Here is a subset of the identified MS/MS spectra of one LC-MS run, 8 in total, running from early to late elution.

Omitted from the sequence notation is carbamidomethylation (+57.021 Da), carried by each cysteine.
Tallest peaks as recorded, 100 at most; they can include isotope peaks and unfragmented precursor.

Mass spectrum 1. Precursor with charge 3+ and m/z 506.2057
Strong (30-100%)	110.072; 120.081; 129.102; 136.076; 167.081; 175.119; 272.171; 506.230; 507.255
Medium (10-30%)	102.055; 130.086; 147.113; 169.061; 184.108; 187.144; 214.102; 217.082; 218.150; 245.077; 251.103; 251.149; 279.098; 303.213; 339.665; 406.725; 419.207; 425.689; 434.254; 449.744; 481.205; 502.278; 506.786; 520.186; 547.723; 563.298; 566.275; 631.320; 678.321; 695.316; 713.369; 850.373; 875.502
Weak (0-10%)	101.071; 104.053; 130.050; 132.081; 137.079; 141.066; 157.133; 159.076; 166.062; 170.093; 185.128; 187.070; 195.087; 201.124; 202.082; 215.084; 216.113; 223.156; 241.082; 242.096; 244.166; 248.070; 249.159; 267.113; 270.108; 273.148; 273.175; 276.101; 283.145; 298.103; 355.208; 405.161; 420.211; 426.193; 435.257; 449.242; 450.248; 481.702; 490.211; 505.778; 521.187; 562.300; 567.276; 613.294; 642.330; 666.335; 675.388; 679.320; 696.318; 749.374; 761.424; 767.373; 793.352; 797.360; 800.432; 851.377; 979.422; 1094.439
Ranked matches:
  QMYDEGDDEMKR (99%)
Modified residues: none; Elemental formula: C60H93N17O25S2; Calculated monoisotopic mass: 1515.5970 Da; Intensity explained: 35%
Annotation:
101.071,a1
102.055,imm(E)
104.053,imm(M)
136.076,imm(Y)
137.079,imm(Y)+i
175.119,y1
242.096,b2-H2O
273.148,y4-H2O²⁺
303.213,y2
339.665,y5²⁺
405.161,b3-H2O
425.689,y7²⁺
426.193,y7²⁺+i
434.254,y3
435.257,y3+i
481.205,y8-H2O²⁺
481.702,y8-H2O²⁺+i
490.211,y8²⁺
520.186,b4-H2O
521.187,b4-H2O+i
547.723,y9²⁺
563.298,y4
678.321,y5
679.320,y5+i
793.352,y6
850.373,y7
851.377,y7+i
979.422,y8
1094.439,y9

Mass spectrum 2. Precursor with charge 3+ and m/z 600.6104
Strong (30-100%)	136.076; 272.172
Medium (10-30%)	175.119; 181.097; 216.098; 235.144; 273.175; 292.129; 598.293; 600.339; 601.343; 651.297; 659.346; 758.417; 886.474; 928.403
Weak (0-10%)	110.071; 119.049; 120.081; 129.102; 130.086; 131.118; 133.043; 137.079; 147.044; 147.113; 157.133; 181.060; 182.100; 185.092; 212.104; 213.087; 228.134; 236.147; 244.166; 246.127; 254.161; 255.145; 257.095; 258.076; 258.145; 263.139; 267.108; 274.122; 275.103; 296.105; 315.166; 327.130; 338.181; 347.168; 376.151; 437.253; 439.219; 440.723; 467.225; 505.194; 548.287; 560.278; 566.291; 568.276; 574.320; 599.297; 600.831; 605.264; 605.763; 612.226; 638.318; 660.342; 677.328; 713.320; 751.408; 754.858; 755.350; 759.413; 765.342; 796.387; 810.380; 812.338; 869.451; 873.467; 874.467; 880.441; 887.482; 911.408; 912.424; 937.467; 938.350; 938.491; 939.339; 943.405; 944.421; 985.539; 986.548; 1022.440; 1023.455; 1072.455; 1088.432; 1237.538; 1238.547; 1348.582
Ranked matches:
  YQVSIHETEDPNDPR (99%)
Modified residues: none; Elemental formula: C76H114N22O29; Calculated monoisotopic mass: 1798.8122 Da; Intensity explained: 47%
Annotation:
110.071,imm(H)
136.076,imm(Y)
137.079,imm(Y)+i
175.119,y1
185.092,internal DP-CO
212.104,internal PN
213.087,internal DP
228.134,internal QV
254.161,y2-H2O
255.145,y2-NH3
267.108,internal HE
272.172,y2
273.175,y2+i
274.122,b2-H2O
275.103,b2-NH3
292.129,b2
315.166,internal QVS
327.130,internal DPN
338.181,internal SIH
437.253,internal VSIH
467.225,internal SIHE
598.293,y5
599.297,y5+i
605.264,y10²⁺
605.763,y10²⁺+i
713.320,y6
754.858,y13²⁺
943.405,y8
1072.455,y9

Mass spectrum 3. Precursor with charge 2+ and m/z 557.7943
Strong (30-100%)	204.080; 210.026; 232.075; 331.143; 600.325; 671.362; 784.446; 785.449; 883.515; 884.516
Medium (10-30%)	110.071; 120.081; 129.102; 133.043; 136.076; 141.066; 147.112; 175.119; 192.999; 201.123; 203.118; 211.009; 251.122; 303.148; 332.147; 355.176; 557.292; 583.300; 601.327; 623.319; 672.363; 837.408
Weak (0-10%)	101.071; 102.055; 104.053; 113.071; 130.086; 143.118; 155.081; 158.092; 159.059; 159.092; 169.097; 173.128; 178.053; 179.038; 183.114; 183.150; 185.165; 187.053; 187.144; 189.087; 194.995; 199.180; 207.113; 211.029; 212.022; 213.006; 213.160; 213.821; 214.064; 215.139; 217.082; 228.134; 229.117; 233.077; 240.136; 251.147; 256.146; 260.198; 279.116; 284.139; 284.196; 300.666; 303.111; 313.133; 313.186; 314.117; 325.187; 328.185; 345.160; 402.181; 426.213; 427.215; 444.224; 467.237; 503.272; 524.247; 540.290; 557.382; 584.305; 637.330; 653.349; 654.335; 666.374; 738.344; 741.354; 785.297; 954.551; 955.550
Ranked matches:
  CAVIAPWAAR (99%)
Modified residues: only the fixed ones; Elemental formula: C50H79N15O12S; Calculated monoisotopic mass: 1113.5753 Da; Intensity explained: 66%
Annotation:
133.043,a1
158.092,y1-NH3
159.092,imm(W)
169.097,internal AP
175.119,y1
185.165,internal VI-CO
204.080,a2
213.160,internal VI
214.064,b2-H2O
232.075,b2
233.077,b2+i
256.146,internal PW-CO
284.139,internal PW
284.196,internal AVI
300.666,y5²⁺
303.148,a3
313.133,b3-H2O
331.143,b3
332.147,b3+i
355.176,internal APW
426.213,b4-H2O
427.215,b4-H2O+i
444.224,b4
503.272,y4
583.300,y5-NH3
584.305,y5-NH3+i
600.325,y5
601.327,y5+i
654.335,y6-NH3
671.362,y6
672.363,y6+i
784.446,y7
785.449,y7+i
883.515,y8
884.516,y8+i
954.551,y9
955.550,y9+i

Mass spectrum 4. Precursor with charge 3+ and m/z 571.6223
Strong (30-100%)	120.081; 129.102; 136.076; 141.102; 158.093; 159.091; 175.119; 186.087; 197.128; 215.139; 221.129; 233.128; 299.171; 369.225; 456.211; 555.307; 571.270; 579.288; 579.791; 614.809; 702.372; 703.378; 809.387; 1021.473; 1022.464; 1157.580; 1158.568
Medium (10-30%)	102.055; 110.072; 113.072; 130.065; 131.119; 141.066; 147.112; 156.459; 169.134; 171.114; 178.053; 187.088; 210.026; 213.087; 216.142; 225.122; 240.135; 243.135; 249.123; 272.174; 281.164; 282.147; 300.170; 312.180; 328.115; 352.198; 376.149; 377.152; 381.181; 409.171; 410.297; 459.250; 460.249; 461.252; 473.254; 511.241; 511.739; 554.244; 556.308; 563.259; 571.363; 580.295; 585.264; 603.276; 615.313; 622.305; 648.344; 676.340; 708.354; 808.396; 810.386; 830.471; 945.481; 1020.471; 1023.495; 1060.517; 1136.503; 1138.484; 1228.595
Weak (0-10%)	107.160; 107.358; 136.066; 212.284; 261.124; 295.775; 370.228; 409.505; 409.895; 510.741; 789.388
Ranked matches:
  NAIWAPDDKFWPPR (99%)
Modified residues: none; Elemental formula: C82H113N21O20; Calculated monoisotopic mass: 1711.8471 Da; Intensity explained: 49%
Annotation:
120.081,imm(F)
158.093,a2
159.091,imm(W)
175.119,y1
186.087,b2
187.088,b2+i
213.087,internal PD
272.174,y2
281.164,b3-H2O
282.147,b3-NH3
299.171,b3
300.170,internal IW
328.115,internal PDD
352.198,y3-NH3
369.225,y3
370.228,y3+i
456.211,internal PDDK
473.254,y7²⁺
555.307,y4
556.308,y4+i
579.288,y9²⁺
579.791,y9²⁺+i
580.295,y9²⁺+2i
603.276,internal PDDKF
614.809,y10²⁺
615.313,y10²⁺+i
702.372,y5
703.378,y5+i
830.471,y6
945.481,y7
1060.517,y8
1157.580,y9
1158.568,b10
1228.595,y10

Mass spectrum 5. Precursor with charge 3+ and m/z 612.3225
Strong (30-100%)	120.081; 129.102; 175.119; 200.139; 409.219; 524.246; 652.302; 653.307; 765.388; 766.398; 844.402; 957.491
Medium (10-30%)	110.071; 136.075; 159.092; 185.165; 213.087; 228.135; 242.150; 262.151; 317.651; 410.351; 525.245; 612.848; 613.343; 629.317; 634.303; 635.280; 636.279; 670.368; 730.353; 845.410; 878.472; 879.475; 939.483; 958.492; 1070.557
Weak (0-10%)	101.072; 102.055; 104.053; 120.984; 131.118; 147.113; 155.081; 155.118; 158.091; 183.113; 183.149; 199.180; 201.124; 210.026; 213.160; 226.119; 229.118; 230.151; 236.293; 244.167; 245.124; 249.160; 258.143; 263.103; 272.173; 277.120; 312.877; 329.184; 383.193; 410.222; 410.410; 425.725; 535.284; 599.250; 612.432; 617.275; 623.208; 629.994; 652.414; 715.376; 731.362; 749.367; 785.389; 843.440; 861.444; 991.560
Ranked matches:
  NLTKEEELLLQDFSR (99%)
Modified residues: none; Elemental formula: C80H131N21O28; Calculated monoisotopic mass: 1833.9472 Da; Intensity explained: 66%
Annotation:
101.072,imm(Q)
102.055,imm(E)
120.081,imm(F)
158.091,y1-NH3
175.119,y1
200.139,a2
228.135,b2
230.151,internal TK
242.150,internal LQ
245.124,y2-NH3
258.143,internal KE
262.151,y2
263.103,internal DF
317.651,y5-H2O²⁺
329.184,b3
383.193,y6²⁺
409.219,y3
410.222,y3+i
524.246,y4
525.245,y4+i
634.303,y5-H2O
635.280,y5-NH3
636.279,y5-NH3+i
652.302,y5
653.307,y5+i
765.388,y6
766.398,y6+i
844.402,b7
845.410,b7+i
861.444,y7-NH3
878.472,y7
879.475,y7+i
939.483,b8-H2O
957.491,b8
958.492,b8+i
991.560,y8
1070.557,b9

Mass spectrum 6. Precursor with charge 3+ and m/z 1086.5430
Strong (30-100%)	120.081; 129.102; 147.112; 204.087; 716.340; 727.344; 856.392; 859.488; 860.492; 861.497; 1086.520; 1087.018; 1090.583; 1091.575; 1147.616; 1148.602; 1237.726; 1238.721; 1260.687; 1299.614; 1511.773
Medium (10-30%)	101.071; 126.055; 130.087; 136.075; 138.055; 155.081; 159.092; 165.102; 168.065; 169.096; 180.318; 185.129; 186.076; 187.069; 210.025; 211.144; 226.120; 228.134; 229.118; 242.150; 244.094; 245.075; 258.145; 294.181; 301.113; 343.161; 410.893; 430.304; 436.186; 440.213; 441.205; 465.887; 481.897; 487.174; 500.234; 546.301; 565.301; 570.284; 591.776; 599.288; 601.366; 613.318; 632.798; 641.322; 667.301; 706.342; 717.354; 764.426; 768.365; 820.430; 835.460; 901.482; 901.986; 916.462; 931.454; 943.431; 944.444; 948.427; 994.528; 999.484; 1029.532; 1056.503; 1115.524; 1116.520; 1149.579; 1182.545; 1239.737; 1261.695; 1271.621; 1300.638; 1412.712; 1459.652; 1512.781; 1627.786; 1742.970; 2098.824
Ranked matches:
  DRNNVQESLGSVLVDAGNELGPGTAYGNALVK (90%)
Modified residues: none; Elemental formula: C138H225N41O50; Calculated monoisotopic mass: 3256.6324 Da; Intensity explained: 37%
Annotation:
101.071,imm(Q)
129.102,y1-H2O
130.087,y1-NH3
136.075,imm(Y)
147.112,y1
244.094,internal DAG
258.145,internal SLG
301.113,internal GNE
343.161,internal VDAG
430.304,y4
565.301,y12-H2O²⁺
591.776,b11-H2O²⁺
599.288,b5
601.366,y6
641.322,b12-H2O²⁺
727.344,b6
764.426,y7
835.460,y8
856.392,b7
943.431,b8
999.484,b19²⁺
1029.532,y21²⁺
1056.503,b9
1090.583,y11
1147.616,y12
1149.579,y24-NH3²⁺
1182.545,b11-H2O
1260.687,y13
1261.695,y13+i
1299.614,b12
1412.712,b13
1511.773,b14
1512.781,b14+i

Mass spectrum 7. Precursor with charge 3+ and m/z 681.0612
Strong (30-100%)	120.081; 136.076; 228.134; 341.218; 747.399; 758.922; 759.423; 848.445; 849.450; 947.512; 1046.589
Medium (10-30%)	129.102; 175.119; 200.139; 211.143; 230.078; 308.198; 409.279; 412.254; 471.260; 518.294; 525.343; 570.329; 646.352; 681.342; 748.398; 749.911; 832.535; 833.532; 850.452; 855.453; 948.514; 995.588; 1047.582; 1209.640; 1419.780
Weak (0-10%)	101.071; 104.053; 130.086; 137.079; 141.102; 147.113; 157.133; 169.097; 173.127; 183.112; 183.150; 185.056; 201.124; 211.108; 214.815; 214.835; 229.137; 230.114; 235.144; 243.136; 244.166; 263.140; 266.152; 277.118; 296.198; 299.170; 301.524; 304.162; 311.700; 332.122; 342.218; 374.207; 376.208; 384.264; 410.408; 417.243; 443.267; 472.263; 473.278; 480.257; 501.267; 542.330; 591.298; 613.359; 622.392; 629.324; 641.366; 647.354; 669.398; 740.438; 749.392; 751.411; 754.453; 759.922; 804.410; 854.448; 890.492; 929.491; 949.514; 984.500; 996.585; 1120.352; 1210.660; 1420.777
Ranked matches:
  INLIAPPLYVVTTQTLER (98%)
Modified residues: none; Elemental formula: C94H157N23O27; Calculated monoisotopic mass: 2040.1619 Da; Intensity explained: 78%
Annotation:
101.071,imm(Q)
136.076,imm(Y)
137.079,imm(Y)+i
141.102,internal AP-CO
169.097,internal AP
173.127,internal VT-CO
175.119,y1
183.112,internal VT-H2O
183.150,internal PL-CO
200.139,a2
201.124,internal VT
211.108,b2-NH3
211.143,internal PL
228.134,b2
229.137,b2+i
230.114,internal TQ
235.144,internal YV-CO
243.136,internal LE
263.140,internal YV
266.152,internal APP
304.162,y2
308.198,internal PPL
341.218,b3
342.218,b3+i
374.207,y6²⁺
412.254,internal NLIA
417.243,y3
471.260,internal PPLY
472.263,internal PPLY+i
473.278,internal PLYV
501.267,y4-NH3
518.294,y4
525.343,b5
570.329,internal PPLYV
622.392,b6
629.324,y5-NH3
646.352,y5
647.354,y5+i
669.398,internal PPLYVV
747.399,y6
748.398,y6+i
749.911,y13-H2O²⁺
758.922,y13²⁺
759.423,y13²⁺+i
759.922,y13²⁺+2i
832.535,b8
833.532,b8+i
848.445,y7
849.450,y7+i
850.452,y7+2i
929.491,y8-H2O
947.512,y8
948.514,y8+i
949.514,y8+2i
995.588,b9
996.585,b9+i
1046.589,y9
1209.640,y10
1419.780,y12
1420.777,y12+i

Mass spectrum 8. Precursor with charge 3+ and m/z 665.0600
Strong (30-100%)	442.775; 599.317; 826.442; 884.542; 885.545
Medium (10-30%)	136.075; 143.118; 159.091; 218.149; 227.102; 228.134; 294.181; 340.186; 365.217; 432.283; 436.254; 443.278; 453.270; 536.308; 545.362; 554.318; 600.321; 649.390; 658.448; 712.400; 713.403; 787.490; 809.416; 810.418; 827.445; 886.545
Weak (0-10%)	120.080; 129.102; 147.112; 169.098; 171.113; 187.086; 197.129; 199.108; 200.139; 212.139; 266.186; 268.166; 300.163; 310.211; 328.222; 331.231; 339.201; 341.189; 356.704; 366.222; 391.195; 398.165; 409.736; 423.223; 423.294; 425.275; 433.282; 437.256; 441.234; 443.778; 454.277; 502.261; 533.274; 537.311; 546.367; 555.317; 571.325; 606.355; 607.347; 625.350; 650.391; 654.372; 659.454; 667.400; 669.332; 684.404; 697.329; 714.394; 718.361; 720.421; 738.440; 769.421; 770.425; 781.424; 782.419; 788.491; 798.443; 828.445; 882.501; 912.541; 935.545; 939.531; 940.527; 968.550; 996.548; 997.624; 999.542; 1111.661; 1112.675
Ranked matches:
  GLPPVAAYLNIPEIITIAK (99%)
Modified residues: none; Elemental formula: C95H157N21O25; Calculated monoisotopic mass: 1992.1659 Da; Intensity explained: 63%
Annotation:
129.102,y1-H2O
136.075,imm(Y)
143.118,a2
147.112,y1
171.113,b2
200.139,y2-H2O
218.149,y2
268.166,b3
294.181,internal PPV
310.211,internal IIT-H2O
328.222,internal IIT
331.231,y3
339.201,internal PVAA
340.186,internal IPE
341.189,internal IPE+i
365.217,b4
366.222,b4+i
391.195,internal YLN
432.283,y4
433.282,y4+i
436.254,internal PPVAA
437.256,internal PPVAA+i
442.775,y8²⁺
443.278,y8²⁺+i
443.778,y8²⁺+2i
453.270,internal IPEI
454.277,internal IPEI+i
502.261,internal PVAAY
545.362,y5
546.367,y5+i
554.318,internal PEIIT
555.317,internal PEIIT+i
599.317,internal PPVAAY
600.321,internal PPVAAY+i
606.355,b7
658.448,y6
659.454,y6+i
667.400,internal PEIITI
769.421,b8
770.425,b8+i
787.490,y7
788.491,y7+i
882.501,b9
884.542,y8
885.545,y8+i
886.545,y8+2i
968.550,a10
996.548,b10
997.624,y9
1111.661,y10

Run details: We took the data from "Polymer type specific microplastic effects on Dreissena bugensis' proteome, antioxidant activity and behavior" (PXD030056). The sample under study is from Dreissena rostriformis bugensis. The sample: material: digestive gland. Proteins were proteolysed with trypsin. Spectrometer: Q Exactive HF-X.